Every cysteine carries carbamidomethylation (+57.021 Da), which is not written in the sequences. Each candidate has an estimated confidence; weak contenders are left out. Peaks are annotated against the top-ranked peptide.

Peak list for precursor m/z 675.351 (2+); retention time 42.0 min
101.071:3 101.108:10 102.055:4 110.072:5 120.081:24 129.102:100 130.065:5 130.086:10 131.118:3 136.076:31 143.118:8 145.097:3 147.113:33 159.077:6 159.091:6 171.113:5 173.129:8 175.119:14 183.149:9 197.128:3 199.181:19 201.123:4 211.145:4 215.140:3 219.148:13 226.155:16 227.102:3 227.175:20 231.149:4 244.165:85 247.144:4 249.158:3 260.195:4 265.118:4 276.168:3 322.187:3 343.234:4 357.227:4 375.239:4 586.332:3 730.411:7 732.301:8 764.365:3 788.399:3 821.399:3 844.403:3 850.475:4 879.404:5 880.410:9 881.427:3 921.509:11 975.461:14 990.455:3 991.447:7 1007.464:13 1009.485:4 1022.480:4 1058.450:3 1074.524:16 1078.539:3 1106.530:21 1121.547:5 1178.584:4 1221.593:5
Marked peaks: y1 +K = 147.113, y2 +P = 244.165, y3 +V = 343.234, y5 +GW = 586.332, y8 +MEE = 975.461, y9 +V = 1074.524, y10 +F = 1221.593, b2 +KF = 276.168, b3 +V = 375.239, b6 +MEE = 764.365, b8 +GW = 1007.464, b9 +V = 1106.530, y1-H2O = 129.102, y1-NH3 = 130.086, y2-H2O = 226.155, b3-H2O = 357.227, a1 = 101.108, a9 = 1078.539, internal-VP = 197.128, internal-FV-CO = 219.148, internal-FV = 247.144, immonium E = 102.055, immonium F = 120.081, immonium W = 159.091
ID: KFVMEEGWVPK, high
Bonds covered: 7 of 10

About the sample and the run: Experimental condition: organism: Frankia alni; strain: ACN14a. Digestion enzyme: trypsin. The peptides were measured on Q Exactive HF.